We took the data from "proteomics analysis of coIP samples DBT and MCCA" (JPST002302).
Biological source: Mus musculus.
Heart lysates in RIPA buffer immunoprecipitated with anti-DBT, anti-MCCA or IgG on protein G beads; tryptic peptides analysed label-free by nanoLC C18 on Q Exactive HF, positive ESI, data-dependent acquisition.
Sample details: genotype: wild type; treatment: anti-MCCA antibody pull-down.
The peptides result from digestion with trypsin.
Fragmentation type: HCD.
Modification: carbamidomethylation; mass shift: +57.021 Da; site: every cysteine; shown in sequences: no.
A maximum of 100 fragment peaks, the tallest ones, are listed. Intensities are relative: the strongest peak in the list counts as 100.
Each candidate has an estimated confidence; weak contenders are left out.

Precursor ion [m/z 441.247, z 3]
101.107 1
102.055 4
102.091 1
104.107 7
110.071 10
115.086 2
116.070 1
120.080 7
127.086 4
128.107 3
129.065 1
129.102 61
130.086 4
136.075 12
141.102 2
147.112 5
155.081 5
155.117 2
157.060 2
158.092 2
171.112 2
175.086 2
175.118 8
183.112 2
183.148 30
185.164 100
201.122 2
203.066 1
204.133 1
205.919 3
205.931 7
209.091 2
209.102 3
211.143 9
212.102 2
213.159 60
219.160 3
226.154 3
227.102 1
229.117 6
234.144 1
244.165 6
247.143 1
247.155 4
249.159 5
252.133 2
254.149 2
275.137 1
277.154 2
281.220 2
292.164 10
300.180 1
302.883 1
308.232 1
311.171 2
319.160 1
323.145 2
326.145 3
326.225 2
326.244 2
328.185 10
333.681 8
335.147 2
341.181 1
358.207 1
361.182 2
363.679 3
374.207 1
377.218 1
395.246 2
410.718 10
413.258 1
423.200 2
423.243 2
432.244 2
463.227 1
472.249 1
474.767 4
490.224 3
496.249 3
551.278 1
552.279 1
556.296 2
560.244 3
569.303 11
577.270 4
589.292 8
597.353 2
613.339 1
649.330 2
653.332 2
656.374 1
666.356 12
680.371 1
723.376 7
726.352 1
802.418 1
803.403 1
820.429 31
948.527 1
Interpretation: PIYKPGPPNNPK (confidence 0.99)
Matched intensity: 41%; Cleavages seen: 10 of 11; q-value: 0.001; Precursor neutral mass: 1320.719 Da; Termini: one end was not made by the enzyme; Residues whose order the peaks leave open: P1-I2
Marked peaks:
101.107 → immonium K
129.102 → y1-H2O
130.086 → y1-NH3
136.075 → immonium Y
147.112 → y1
183.148 → a2
211.143 → b2
226.154 → y2-H2O
244.165 → y2
252.133 → int PGP
300.180 → b5(2+)
326.145 → int PNN
333.681 → y6(2+)
341.181 → y3-NH3
358.207 → y3
374.207 → b3
377.218 → b7(2+)
410.718 → y8(2+)
423.200 → int PPNN
463.227 → int PGPPN
472.249 → y4
474.767 → y9(2+)
552.279 → y5-NH3
556.296 → y10(2+)
569.303 → y5
577.270 → int PGPPNN
649.330 → y6-NH3
656.374 → b6
666.356 → y6
723.376 → y7
803.403 → y8-NH3
820.429 → y8
948.527 → y9